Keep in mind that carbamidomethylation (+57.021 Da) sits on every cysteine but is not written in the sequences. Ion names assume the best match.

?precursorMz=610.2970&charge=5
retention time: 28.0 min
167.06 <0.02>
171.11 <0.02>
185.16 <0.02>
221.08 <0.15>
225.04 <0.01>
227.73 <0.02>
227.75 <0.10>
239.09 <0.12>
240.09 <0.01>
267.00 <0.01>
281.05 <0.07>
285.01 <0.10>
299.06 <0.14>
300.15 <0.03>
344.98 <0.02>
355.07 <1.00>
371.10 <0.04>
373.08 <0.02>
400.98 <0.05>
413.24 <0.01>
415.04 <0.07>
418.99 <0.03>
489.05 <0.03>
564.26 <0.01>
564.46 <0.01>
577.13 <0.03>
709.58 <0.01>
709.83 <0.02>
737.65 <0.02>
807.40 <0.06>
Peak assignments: 737.65 (y_20³⁺) | 185.16 (a_2)
Leading candidate: VIPSVVIEPASNHEGEEHQETTTGTETR (uncertain)

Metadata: Proteins were digested with trypsin. Fragment ions were generated by HCD.